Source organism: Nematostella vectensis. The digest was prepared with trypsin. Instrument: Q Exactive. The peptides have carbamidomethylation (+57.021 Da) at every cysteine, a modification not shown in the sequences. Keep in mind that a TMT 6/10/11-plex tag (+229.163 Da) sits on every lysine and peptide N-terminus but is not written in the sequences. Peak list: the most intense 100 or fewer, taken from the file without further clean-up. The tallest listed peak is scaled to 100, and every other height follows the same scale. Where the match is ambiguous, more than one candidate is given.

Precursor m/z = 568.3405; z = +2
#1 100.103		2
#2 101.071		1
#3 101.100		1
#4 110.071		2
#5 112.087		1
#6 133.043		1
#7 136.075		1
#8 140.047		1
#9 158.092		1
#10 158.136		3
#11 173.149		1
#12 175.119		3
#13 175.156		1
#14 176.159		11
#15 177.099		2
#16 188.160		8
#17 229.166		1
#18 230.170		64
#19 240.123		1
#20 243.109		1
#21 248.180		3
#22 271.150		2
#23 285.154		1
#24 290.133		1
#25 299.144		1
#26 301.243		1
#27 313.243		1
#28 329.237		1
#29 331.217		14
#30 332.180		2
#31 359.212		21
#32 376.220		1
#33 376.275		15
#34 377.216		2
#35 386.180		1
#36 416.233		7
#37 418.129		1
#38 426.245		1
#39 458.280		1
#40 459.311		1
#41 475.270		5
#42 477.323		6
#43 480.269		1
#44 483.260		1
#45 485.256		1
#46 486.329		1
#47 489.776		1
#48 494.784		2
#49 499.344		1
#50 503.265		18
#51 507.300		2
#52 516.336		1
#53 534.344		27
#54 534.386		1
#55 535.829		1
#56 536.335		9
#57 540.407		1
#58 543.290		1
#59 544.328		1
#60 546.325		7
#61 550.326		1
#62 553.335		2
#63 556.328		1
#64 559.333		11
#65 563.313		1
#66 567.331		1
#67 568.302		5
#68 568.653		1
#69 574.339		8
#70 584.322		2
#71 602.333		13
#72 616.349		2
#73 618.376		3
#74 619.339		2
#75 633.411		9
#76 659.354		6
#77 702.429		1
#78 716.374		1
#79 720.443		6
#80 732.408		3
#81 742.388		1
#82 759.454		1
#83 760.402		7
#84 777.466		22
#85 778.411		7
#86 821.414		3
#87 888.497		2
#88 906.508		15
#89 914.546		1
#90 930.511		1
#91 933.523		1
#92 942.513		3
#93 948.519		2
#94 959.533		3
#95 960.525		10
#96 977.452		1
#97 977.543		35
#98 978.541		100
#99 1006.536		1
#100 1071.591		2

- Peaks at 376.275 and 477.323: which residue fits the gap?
  For a gap of 101.048, the match is threonine (T), with residue mass 101.048.

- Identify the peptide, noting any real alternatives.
  EGSVGTK
Reliability: 99%

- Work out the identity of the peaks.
  whole tag 230.170; a(1) 331.217; b(1) 359.212; y(1) 376.275; b(2) 416.233; y(2)-H2O 459.311; a(3) 475.270; y(2) 477.323; b(3)-H2O 485.256; b(3) 503.265; y(3)-H2O 516.336; y(3) 534.344; p-H2O^2+ 559.333; a(4) 574.339; b(4)-H2O 584.322; b(4) 602.333; y(4) 633.411; b(5) 659.354; y(5)-H2O 702.429; y(5) 720.443; a(6) 732.408; b(6)-H2O 742.388; y(6)-H2O 759.454; b(6) 760.402; y(6) 777.466

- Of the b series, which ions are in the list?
  b1, b2, b3, b4, b5 and b6.

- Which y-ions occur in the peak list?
  y1, y2, y3, y4, y5 and y6.